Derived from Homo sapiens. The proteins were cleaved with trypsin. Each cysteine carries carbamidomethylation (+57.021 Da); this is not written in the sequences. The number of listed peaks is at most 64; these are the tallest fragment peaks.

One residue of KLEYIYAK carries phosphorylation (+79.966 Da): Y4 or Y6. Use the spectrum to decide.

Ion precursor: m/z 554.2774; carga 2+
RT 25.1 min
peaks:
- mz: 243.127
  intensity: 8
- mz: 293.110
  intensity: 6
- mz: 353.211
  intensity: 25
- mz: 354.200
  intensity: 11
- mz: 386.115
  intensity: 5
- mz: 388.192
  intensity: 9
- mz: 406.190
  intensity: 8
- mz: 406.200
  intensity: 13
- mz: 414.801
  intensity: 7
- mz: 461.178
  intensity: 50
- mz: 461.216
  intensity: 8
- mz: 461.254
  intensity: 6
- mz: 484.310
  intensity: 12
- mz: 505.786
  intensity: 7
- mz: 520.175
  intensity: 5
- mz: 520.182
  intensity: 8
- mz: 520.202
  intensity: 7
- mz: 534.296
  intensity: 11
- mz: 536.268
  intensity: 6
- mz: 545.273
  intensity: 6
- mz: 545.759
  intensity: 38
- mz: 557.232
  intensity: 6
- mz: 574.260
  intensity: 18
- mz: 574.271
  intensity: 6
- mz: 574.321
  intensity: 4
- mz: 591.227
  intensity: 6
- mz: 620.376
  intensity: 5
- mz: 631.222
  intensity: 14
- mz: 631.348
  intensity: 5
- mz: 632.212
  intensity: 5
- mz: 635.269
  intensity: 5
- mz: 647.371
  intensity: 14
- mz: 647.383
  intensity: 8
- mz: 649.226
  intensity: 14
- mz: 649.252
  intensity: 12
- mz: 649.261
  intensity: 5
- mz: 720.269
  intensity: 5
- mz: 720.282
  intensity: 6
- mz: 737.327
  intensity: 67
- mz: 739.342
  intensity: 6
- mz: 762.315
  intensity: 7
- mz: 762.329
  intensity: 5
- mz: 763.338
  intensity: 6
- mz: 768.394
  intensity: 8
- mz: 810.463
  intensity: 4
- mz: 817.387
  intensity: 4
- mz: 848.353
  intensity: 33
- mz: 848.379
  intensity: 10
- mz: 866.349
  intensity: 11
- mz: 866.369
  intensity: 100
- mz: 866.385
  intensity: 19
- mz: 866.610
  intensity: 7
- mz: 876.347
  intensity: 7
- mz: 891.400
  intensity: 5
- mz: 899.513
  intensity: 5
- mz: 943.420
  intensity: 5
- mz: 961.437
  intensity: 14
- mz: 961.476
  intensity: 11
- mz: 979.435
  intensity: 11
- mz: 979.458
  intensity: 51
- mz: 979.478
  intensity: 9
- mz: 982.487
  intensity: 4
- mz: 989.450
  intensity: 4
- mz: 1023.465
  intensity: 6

The location is Y6: KLEYIY[+79.9663]AK. Modification at Y6 explains y3 at 461.178, y4 at 574.260 and b5 at 647.371; modification at Y4 does not.

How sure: confident
Fragment assignments:
461.178,y3
574.260,y4
737.327,y5
866.369,y6
979.458,y7
534.296,b4
647.371,b5
961.437,b7
557.232,y4-NH3
848.353,y6-H2O
353.211,b3-H2O
354.200,b3-NH3
943.420,b7-H2O
545.273,p-H2O^2
545.759,p-NH3^2
293.110,internal EY
520.182,internal YIY[+79.9663]
649.226,internal EYIY[+79.9663]